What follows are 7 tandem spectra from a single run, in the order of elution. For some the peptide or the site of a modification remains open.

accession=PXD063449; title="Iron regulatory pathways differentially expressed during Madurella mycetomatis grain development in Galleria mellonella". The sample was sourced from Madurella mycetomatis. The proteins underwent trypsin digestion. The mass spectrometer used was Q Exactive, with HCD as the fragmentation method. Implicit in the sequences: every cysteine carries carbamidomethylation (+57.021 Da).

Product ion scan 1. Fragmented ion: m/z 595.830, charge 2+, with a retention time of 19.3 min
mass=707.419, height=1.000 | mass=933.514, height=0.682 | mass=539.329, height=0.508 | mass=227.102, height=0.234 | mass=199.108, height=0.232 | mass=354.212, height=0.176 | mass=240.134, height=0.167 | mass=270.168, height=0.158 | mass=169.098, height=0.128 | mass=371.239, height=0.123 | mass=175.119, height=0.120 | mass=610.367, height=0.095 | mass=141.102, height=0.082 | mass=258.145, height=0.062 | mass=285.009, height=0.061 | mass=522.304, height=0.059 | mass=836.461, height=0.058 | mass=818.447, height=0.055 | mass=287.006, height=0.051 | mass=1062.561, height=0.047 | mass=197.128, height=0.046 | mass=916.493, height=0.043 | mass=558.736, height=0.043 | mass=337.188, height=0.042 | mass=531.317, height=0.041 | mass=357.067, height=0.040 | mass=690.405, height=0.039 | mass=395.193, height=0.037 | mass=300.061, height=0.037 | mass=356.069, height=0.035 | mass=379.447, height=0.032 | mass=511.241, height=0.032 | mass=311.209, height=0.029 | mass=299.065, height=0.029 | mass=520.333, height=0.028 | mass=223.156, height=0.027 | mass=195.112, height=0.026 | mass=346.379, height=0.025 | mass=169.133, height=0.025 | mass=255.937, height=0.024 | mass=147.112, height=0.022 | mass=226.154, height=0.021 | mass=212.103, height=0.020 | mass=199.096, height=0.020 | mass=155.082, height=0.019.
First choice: KEPEPAPAPVR 99%
Matched peaks: y7 (707.419), y9 (933.514), y5 (539.329), int EP (227.102), int EP-CO (199.108), y7++ (354.212), b2-H2O (240.134), y5++ (270.168), int PA (169.098), y3 (371.239), y1 (175.119), y6 (610.367), int PA-CO (141.102), b2 (258.145), y5-NH3 (522.304), y8 (836.461), y8-H2O (818.447), y10 (1062.561), int PV (197.128), y9-NH3 (916.493), b3-H2O (337.188), int PEPA (395.193), int PV-CO (169.133)

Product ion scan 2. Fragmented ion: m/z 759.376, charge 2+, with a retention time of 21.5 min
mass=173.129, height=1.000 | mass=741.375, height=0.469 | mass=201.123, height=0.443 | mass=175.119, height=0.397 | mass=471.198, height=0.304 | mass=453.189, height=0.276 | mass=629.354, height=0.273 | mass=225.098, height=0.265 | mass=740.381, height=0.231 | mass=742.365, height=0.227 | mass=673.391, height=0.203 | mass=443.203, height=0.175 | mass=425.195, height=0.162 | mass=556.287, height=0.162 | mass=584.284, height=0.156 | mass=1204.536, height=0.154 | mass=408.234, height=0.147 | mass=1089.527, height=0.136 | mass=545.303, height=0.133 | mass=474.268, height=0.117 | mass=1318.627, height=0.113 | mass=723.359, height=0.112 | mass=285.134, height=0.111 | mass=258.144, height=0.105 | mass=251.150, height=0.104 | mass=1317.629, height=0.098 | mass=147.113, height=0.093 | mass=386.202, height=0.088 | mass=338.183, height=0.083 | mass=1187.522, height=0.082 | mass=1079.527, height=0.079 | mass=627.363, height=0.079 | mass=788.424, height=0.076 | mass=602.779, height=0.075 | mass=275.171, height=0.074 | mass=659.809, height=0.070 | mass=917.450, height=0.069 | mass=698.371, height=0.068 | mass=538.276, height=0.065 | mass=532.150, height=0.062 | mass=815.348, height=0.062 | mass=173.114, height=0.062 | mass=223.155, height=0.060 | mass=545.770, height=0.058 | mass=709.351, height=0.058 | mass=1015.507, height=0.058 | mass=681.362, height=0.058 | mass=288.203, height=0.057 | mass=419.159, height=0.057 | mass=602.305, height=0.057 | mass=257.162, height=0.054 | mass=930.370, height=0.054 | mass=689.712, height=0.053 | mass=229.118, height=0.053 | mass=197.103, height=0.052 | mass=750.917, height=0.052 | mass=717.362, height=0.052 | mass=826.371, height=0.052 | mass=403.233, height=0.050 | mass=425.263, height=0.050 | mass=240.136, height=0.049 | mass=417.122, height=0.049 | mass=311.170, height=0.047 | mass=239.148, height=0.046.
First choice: SILDGDEDKAAQQK 99%
Matched peaks: a2 (173.129), b2 (201.123), y6 (673.391), y11 (1204.536), y10 (1089.527), y5 (545.303), y4 (474.268), y12 isotope (1318.627), y2-NH3 (258.144), y12 (1317.629), y1 (147.113), y3-NH3 (386.202), y11-NH3 (1187.522), y7 (788.424), y11++ (602.779), y2 (275.171), y2-H2O (257.162), y3 (403.233), int DGDE (417.122)

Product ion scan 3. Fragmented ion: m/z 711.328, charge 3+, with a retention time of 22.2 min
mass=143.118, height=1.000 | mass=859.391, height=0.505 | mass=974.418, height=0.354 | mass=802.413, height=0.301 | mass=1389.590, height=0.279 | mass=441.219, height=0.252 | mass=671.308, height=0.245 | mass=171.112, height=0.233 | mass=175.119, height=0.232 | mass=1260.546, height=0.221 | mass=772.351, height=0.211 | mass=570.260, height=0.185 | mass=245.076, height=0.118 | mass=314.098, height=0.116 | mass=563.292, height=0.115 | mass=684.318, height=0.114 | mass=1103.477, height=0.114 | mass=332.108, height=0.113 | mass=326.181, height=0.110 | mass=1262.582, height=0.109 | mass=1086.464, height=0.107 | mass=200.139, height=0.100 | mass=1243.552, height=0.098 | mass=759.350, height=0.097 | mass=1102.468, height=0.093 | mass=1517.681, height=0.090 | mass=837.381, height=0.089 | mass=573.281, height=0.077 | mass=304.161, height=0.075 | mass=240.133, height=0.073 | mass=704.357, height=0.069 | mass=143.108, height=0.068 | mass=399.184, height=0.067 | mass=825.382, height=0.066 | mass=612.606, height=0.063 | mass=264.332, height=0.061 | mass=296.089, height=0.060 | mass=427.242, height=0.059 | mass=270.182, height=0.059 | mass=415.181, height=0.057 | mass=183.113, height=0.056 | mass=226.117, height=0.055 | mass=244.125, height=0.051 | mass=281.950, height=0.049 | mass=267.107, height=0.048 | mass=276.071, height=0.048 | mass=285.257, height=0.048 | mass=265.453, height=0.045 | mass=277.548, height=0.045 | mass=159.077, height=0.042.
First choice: GIEDSLKEGTQDSTTEHER 99%
Matched peaks: a2 (143.118), y7 (859.391), y8 (974.418), y12 (1389.590), y3 (441.219), y5 (671.308), b2 (171.112), y1 (175.119), y11 (1260.546), y6 (772.351), y4 (570.260), int ED (245.076), int EDS-H2O (314.098), y9 isotope (1103.477), int EDS (332.108), y13++ (759.350), y9 (1102.468), y13 (1517.681), b16-H2O++ (837.381), y2 (304.161), b4 (415.181), int EH (267.107), int GT (159.077)

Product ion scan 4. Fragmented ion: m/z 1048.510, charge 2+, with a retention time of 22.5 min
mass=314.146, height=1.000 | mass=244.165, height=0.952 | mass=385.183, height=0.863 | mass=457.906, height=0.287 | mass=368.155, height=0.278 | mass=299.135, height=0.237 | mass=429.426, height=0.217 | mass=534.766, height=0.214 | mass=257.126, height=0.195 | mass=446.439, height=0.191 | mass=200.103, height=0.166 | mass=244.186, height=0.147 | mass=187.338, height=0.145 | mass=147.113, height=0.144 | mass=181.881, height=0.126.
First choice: NAQAIQQAAGNSANQAAAGDPK 60%; or none of these 40%
Matched peaks: b3 (314.146), y2 (244.165), b4 (385.183), b4-NH3 (368.155), int QQ (257.126), int AQ (200.103), y1 (147.113)

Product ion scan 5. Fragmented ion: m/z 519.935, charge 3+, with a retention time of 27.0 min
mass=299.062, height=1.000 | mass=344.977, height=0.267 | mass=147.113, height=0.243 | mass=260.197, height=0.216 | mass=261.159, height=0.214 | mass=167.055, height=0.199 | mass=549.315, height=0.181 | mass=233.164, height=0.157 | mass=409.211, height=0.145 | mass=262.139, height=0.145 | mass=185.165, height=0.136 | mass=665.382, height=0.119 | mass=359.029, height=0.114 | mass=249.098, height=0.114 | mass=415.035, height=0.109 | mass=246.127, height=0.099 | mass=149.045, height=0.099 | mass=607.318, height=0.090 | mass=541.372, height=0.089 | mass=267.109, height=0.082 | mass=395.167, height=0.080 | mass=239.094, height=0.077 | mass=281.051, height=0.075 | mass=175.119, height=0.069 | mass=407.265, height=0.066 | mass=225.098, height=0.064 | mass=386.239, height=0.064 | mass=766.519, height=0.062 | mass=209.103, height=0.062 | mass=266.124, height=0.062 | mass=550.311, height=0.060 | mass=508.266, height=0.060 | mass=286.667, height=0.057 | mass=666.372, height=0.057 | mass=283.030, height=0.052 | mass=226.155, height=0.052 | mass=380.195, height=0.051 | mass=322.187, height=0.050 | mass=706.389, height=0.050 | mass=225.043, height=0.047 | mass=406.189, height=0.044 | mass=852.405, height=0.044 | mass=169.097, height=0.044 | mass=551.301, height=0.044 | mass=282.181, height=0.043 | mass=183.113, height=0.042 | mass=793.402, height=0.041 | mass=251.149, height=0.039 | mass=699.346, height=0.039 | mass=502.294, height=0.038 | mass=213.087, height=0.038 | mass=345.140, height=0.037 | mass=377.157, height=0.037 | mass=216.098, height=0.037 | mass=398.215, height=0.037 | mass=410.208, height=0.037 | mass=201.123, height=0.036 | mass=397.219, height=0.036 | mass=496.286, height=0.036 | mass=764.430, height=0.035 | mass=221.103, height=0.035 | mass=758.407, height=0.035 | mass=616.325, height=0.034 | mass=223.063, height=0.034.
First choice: VLEHQVSQEVFDK 99%
Matched peaks: y1 (147.113), y3 (409.211), y2 (262.139), a2 (185.165), y4-NH3++ (246.127), b5 (607.318), b6 (706.389), y7 (852.405), b7++ (397.219)

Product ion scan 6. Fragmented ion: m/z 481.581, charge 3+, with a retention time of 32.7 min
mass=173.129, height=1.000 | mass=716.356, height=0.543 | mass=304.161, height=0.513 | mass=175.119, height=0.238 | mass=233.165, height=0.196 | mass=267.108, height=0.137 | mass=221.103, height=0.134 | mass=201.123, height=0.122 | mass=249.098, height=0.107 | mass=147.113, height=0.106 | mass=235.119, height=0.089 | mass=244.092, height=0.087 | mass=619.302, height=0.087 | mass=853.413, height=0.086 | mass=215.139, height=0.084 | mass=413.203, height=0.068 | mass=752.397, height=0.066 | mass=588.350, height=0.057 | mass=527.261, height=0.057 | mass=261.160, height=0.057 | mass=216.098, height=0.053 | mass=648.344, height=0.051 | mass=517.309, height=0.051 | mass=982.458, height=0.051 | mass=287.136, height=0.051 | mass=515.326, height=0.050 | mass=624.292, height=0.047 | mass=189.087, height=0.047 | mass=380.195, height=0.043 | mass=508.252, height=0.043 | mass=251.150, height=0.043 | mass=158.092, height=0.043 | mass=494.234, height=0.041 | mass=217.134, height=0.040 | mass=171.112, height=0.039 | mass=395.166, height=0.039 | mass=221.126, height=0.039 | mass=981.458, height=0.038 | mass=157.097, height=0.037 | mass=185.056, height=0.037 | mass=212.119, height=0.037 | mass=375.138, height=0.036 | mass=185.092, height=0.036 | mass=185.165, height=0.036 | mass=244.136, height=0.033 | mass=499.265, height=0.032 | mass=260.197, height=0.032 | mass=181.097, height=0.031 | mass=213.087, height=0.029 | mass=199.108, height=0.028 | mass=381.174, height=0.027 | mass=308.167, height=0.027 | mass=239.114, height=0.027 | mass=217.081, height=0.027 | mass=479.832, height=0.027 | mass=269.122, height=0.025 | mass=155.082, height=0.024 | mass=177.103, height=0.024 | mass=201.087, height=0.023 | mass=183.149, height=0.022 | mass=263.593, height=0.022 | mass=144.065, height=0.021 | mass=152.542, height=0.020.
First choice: SLFIEHPTVDER 99%
Matched peaks: a2 (173.129), y6 (716.356), y2 (304.161), y1 (175.119), int LF-CO (233.165), int EH (267.108), b2 (201.123), int EH-H2O (249.098), int HP (235.119), y5 (619.302), y7 (853.413), int PTVD (413.203), int FIEH (527.261), int LF (261.160), y8 (982.458), y2-NH3 (287.136), int IEH (380.195), y1-NH3 (158.092), int PT-CO (171.112), int PT-H2O (181.097), int PT (199.108), int EH-CO (239.114)

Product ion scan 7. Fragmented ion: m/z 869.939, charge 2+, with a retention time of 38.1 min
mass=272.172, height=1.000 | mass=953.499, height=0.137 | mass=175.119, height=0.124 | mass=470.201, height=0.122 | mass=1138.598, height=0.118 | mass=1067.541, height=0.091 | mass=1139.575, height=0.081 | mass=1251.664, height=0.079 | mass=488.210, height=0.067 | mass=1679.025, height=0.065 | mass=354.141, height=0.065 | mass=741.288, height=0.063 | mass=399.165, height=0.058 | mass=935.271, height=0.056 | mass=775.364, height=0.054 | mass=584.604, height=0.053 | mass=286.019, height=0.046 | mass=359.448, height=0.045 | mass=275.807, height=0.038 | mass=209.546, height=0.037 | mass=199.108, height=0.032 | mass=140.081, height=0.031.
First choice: SGGGSAAIANPLSPATDPR 90%
Matched peaks: y2 (272.172), y9 (953.499), y1 (175.119), b7-H2O (470.201), y11 (1138.598), y10 (1067.541), y12 (1251.664), b7 (488.210), b6-H2O (399.165)